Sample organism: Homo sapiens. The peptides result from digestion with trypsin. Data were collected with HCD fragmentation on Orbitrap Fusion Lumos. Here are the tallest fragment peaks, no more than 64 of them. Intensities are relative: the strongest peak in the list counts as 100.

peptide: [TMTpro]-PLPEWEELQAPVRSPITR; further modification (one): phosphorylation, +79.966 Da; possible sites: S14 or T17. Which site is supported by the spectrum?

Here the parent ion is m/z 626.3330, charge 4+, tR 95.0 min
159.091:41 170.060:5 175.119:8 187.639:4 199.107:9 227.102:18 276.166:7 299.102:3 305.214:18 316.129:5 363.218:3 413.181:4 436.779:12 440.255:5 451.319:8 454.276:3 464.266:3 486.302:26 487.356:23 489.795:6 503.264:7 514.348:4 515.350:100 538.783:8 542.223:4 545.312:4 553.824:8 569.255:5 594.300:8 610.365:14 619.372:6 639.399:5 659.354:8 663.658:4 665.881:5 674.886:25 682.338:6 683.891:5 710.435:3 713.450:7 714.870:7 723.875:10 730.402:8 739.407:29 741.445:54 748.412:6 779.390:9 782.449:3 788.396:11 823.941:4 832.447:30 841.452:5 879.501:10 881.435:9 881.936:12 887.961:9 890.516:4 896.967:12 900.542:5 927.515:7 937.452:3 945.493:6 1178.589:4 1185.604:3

The site is S14, that is, [TMTpro]-PLPEWEELQAPVRS[Phospho]PITR. Ion evidence (y2 at 276.166 and y4 at 486.302) fits S14, not T17.

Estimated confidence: 99%
Ions assigned: 159.091: imm(W), 175.119: y1, 199.107: internal PE-CO, 227.102: internal PE, 276.166: y2, 305.214: tag ion, 316.129: internal EW, 413.181: internal PEW, 454.276: y8-H3PO4 2+, 486.302: y4, 487.356: a2, 489.795: y9-H3PO4 2+, 503.264: y8 2+, 515.350: b2, 538.783: y9 2+, 542.223: internal PEWE, 553.824: y10-H3PO4 2+, 594.300: y10-NH3 2+, 610.365: y11-H3PO4 2+, 659.354: y11 2+, 674.886: y12-H3PO4 2+, 713.450: a4, 714.870: y12-H2O 2+, 723.875: y12 2+, 739.407: y13-H3PO4 2+, 741.445: b4, 779.390: y13-H2O 2+, 788.396: y13 2+, 832.447: y14-H3PO4 2+, 881.435: y14 2+, 881.936: y14 2+ M+1, 896.967: y15-H3PO4 2+, 927.515: b5, 937.452: y15-NH3 2+, 945.493: y16-H3PO4 2+, 1185.604: b7